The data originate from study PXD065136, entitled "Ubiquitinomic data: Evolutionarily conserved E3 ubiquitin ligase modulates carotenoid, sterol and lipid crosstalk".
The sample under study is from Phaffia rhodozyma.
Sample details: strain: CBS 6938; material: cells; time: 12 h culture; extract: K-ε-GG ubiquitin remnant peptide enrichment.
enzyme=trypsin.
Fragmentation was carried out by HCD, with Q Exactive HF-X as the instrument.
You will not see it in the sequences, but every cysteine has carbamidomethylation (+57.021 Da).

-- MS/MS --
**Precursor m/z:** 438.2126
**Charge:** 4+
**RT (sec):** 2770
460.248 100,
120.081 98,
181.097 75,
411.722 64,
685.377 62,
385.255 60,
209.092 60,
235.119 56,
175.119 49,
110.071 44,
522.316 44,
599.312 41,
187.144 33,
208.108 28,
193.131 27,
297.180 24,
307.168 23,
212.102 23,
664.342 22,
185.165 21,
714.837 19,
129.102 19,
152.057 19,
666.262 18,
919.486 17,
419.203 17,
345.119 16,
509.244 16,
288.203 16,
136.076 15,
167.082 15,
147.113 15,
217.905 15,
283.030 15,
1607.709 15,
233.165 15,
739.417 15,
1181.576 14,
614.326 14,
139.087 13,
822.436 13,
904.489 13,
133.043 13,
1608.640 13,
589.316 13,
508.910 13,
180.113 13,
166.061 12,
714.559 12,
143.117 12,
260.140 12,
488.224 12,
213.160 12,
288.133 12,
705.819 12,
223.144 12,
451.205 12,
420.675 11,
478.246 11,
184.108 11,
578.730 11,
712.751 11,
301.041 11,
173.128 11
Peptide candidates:
1. QPPNCSFPHYHPLR (confidence 99%)
Theoretical neutral mass: 1748.8205 Da; Cleavages seen: 8 of 13; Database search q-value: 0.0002; Protein: Large ribosomal subunit protein uL30m (A0A0F7SJX9); Organism: Phaffia rhodozyma; Precursor neutral mass: 1748.821 Da
Peak annotations: 110.071 [immonium H] | 120.081 [immonium F] | 133.043 [immonium C(cam)] | 136.076 [immonium Y] | 175.119 [y1] | 184.108 [int PN-CO] | 193.131 [y3 2+] | 208.108 [b2-H2O] | 209.092 [b2-NH3] | 212.102 [int PN] | 235.119 [int PH] | 288.203 [y2] | 307.168 [y7 3+] | 385.255 [y3] | 411.722 [y6 2+] | 419.203 [b4-H2O] | 460.248 [y7 2+] | 508.910 [y12 3+] | 509.244 [y12 3+ isotope] | 522.316 [y4] | 666.262 [b6-H2O] | 685.377 [y5] | 705.819 [y11-NH3 2+] | 822.436 [y6] | 919.486 [y7]